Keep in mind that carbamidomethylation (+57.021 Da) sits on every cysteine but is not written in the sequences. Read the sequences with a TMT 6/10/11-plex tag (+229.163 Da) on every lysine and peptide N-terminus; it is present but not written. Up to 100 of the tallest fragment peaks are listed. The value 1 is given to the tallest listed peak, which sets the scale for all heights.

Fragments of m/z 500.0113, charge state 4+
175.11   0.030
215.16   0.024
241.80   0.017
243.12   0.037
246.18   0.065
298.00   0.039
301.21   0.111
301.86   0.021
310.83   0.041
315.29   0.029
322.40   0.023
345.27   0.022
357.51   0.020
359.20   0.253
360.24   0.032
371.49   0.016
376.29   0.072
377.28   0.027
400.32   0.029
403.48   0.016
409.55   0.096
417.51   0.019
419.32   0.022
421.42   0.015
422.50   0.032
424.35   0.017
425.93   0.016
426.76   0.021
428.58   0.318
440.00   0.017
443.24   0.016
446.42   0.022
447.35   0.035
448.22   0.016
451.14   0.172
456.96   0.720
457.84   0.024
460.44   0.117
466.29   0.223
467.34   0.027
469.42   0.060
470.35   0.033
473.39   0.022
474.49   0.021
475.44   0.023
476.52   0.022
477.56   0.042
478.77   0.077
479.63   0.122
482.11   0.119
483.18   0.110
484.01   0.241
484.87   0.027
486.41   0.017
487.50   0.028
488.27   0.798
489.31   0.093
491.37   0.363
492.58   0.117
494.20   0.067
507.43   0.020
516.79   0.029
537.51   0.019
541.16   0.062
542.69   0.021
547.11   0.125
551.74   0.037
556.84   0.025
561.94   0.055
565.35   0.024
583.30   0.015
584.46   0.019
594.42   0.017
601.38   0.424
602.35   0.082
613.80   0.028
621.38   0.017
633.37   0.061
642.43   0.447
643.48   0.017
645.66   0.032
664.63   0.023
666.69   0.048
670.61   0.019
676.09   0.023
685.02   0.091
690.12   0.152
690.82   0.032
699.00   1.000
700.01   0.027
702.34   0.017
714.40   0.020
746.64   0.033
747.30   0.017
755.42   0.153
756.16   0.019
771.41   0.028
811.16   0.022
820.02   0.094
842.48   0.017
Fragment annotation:
175.11: y1
246.18: y2
301.21: y5^2+
345.27: b1
359.20: y3
360.24: y3 13C
409.55: b8^3+
428.58: b9^3+
456.96: y12^3+
466.29: b10^3+
482.11: b2
488.27: y4
489.31: y4 13C
547.11: b12^3+
601.38: y5
602.35: y5 13C
642.43: b9^2+
685.02: y12^2+
699.00: b10^2+
755.42: b11^2+
771.41: y7
820.02: b12^2+
Candidates:
1. DHM(ox)AQHFNGLLEIAR (almost certain)
Mods: oxidation on M3
Formula: C84[13C]4H138N25[15N]O25S
Theoretical neutral mass: 1996.0152 Da
Precursor mass error: +0.5 ppm
Share of listed intensity explained: 61%
Backbone bonds with an ion: 10 of 14
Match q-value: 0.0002
Protein's organism: Homo sapiens
Residues the ladder does not order: A4-N8

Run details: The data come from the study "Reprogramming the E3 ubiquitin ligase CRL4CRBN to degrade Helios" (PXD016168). Sampled organism(s): Homo sapiens. Conditions of this sample: run type: fraction series; strain: Jurkat; material: cells; health: T-cell acute lymphoblastic leukemia cell line; time: 4 hours; tmt channels: vehicle (DMSO) x3, ALV1 1 µM, ALV2 1 µM; fraction: 9. Proteins were proteolysed with trypsin. The fragmentation method was CID, and the measurements were made on Orbitrap Fusion Lumos. Fragments were measured at unit resolution, so match them within 0.5 m/z.